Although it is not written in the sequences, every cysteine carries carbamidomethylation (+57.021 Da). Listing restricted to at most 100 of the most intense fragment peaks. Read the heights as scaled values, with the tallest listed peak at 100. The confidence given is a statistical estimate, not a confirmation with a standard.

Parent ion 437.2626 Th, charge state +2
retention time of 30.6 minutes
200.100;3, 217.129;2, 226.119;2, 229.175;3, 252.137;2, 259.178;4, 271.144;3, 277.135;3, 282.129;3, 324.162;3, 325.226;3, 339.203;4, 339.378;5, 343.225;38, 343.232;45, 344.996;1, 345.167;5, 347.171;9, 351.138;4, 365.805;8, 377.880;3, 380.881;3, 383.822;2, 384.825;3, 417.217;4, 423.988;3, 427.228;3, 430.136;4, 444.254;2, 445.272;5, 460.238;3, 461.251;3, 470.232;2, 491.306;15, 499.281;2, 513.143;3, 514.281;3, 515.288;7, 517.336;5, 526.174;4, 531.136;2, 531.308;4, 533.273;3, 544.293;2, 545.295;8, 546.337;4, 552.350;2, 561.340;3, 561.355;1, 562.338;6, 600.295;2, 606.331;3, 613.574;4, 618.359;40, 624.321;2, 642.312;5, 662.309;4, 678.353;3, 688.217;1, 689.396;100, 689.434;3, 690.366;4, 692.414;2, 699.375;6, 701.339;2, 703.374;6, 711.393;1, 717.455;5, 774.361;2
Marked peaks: 343.232 = y3 +PVK, 561.340 = y5 +AF, 618.359 = y6 +G, 689.396 = y7 +A, 325.226 = y3-18, 347.171 = int(AGAF)
First choice: ALAGAFPVK, 95%
Mods: none; Elemental formula: C42H68N10O10; Theoretical neutral mass: 872.5120 Da; Cleavages seen: 4 of 8; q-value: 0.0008; From protein: TonB-dependent receptor (CCNA_00615, A0A0H3C5V2); Residues: 768-776; Precursor neutral mass: 872.511 Da; Order not fixed by the main ion series: A1-L2, A5-F6, P7-K9

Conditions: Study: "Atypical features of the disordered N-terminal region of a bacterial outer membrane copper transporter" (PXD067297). Sample: Caulobacter vibrioides NA1000. Periplasmic/OM extraction with Zwittergent, FASP digestion with trypsin or trypsin/Glu-C, nanoElute C18 column, timsTOF Pro PASEF, Mascot search. Experimental condition: strain: NA1000; medium: PYE. Proteins were digested with trypsin. The experiment used timsTOF Pro as its mass spectrometer.